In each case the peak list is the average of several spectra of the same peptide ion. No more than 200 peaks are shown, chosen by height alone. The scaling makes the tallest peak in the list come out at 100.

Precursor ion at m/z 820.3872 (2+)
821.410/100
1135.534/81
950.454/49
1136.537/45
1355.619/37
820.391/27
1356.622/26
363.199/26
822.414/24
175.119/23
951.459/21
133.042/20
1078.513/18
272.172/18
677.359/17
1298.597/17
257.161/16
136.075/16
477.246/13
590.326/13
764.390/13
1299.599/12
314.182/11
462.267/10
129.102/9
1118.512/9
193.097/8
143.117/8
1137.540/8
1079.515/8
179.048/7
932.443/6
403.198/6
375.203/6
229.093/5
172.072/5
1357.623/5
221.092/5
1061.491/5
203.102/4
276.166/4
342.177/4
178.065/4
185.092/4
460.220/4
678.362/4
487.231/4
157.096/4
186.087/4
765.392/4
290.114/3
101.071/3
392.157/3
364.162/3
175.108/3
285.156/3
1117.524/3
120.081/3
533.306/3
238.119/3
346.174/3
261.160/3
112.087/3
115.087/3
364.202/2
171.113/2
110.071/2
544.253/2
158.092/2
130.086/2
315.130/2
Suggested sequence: GGGIGYGQEGSSGAVSTR (0.99)
Modified residues: none
Molecular formula: C66H106N22O27
Theoretical neutral mass: 1638.7598 Da
Backbone bonds with an ion: 14 of 17
Identified fragments: 175.119 y1+; 276.166 y2+; 363.199 y3+; 462.267 y4+; 533.306 y5+; 590.326 y6+; 677.359 y7+; 764.390 y8+; 950.454 y10+; 1078.513 y11+; 1135.534 y12+; 1298.597 y13+; 1355.619 y14+; 172.072 b3+; 285.156 b4+; 342.177 b5+; 158.092 y1-NH3+; 346.174 y3-NH3+; 932.443 y10-H2O+; 1061.491 y11-NH3+; 1117.524 y12-H2O+; 1118.512 y12-NH3+; 487.231 b6-H2O+; 544.253 b7-H2O+; 257.161 a4+; 314.182 a5+; 820.391 p++; 143.117 GI-CO internal; 171.113 GI internal; 186.087 GQ internal; 193.097 GY-CO internal; 221.092 GY internal; 315.130 GQE internal; 101.071 Q immonium; 112.087 R-NH3 immonium; 136.075 Y immonium; 364.202 y3+ isotope; 678.362 y7+ isotope; 765.392 y8+ isotope; 951.459 y10+ isotope; 1079.515 y11+ isotope; 1136.537 y12+ isotope; 1137.540 y12+ 2nd isotope; 1299.599 y13+ isotope; 1356.622 y14+ isotope; 1357.623 y14+ 2nd isotope

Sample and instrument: Sample organism: Homo sapiens. Fragmentation method: HCD.